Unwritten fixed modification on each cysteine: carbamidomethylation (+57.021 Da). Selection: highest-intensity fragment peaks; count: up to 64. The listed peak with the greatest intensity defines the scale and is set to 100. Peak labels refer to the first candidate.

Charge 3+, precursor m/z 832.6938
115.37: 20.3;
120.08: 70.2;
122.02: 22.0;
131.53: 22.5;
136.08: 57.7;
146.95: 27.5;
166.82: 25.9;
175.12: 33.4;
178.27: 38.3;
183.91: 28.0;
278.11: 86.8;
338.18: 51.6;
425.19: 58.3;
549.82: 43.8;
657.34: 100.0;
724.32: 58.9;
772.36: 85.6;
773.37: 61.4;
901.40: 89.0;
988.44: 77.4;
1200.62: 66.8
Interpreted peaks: {"y1 +R": 175.12, "y2 +Y": 338.18, "y5 +YGV": 657.34, "y6 +D": 772.36, "y7 +E": 901.40, "y8 +S": 988.44, "b2 +YN": 278.11, "b3 +F": 425.19, "imm(F)": 120.08, "imm(Y)": 136.08}
Interpretation: YNFYGLSGDFTENSEDYGVYR (confidence 90%)
PTMs: none
Molecular formula: C113H150N26O39
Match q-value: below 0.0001
Precursor neutral mass: 2495.060 Da
Order not fixed by the main ion series: Y1-N2, Y4-N13, Y17-V19

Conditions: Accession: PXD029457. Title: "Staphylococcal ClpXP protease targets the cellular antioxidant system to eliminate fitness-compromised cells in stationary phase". Species: Staphylococcus aureus. Digested with trypsin. Source instrument: Orbitrap Fusion Lumos.